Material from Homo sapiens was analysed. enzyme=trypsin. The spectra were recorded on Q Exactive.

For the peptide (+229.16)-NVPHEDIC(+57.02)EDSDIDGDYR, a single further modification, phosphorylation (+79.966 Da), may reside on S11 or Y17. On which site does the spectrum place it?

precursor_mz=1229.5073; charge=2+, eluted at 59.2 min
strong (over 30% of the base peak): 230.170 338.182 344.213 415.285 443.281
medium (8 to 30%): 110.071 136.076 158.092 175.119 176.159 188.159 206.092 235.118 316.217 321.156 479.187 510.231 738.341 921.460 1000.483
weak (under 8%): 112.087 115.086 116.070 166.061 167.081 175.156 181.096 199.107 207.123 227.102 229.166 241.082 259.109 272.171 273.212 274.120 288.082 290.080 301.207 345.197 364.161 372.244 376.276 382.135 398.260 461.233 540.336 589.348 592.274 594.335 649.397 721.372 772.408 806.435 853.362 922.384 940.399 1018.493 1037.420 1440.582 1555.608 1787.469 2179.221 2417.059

The location is S11: (+229.16)-NVPHEDIC(+57.02)EDS(+79.97)DIDGDYR. Modification at S11 explains y2 at 338.182, y4 at 510.231 and y6 at 738.341; modification at Y17 does not.

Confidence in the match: 0.99
Identified fragments: 338.18 is y2, 344.21 is b1, 230.17 is whole tag, 415.29 is a2, 443.28 is b2, 175.12 is y1, 316.22 is a1, 136.08 is imm(Y), 510.23 is y4, 110.07 is imm(H), 235.12 is internal PH, 738.34 is y6, 321.16 is y2-NH3, 158.09 is y1-NH3, 479.19 is internal PHED, 921.46 is b6, 592.27 is internal PHEDI, 112.09 is imm(R-NH3), 382.14 is internal HED, 806.44 is b5, 922.38 is y8-H3PO4, 290.08 is internal C(+57.02)E, 288.08 is internal DGD, 207.12 is internal PH-CO, 364.16 is internal PHE, 1037.42 is y9-H3PO4, 274.12 is internal IC(+57.02), 853.36 is y7, 540.34 is b3